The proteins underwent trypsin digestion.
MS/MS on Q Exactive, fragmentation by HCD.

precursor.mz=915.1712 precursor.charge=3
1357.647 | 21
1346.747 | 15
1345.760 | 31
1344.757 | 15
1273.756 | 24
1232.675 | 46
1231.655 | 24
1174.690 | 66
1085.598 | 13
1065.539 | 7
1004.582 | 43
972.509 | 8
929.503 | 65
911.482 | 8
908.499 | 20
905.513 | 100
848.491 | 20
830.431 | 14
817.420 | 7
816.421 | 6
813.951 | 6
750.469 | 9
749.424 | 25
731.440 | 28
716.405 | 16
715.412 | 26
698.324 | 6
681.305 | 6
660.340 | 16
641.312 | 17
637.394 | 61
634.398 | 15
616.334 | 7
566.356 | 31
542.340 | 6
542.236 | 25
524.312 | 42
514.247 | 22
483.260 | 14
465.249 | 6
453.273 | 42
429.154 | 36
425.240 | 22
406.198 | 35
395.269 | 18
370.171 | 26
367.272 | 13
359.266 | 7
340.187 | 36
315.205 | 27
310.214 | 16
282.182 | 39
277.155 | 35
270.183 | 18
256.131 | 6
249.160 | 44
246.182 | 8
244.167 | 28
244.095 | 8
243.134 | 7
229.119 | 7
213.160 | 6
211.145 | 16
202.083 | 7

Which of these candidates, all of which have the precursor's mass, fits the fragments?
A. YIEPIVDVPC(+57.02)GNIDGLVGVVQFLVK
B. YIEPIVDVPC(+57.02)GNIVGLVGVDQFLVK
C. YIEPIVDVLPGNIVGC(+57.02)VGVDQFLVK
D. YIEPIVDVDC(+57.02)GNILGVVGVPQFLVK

YIEPIVDVPC(+57.02)GNIVGLVGVDQFLVK, option B.

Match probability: 99%
Assignments: y2 (246.182); a2 (249.160); int(IVG) (270.183); b2 (277.155); int(PIV) (310.214); int(IEP) (340.187); y3 (359.266); b3 (406.198); int(PIVD) (425.240); int(PC(+57.02)GN) (429.154); int(IEPI) (453.273); int(PIVDV) (524.312); b5 (616.334); y5 (634.398); int(PC(+57.02)GNIV) (641.312); b6 (715.412); y6 (749.424); b7 (830.431); y7 (848.491); y8 (905.513); b8-H2O (911.482); b8 (929.503); y9 (1004.582); y11 (1174.690); y12 (1273.756); b12 (1357.647)
Likely co-fragmented peptide: NSPAIIFIDEIDAIAPK [z=2] - b2 (202.083); y2 (244.167); y3 (315.205); b4 (370.171); b5 (483.260); y11 (1231.655)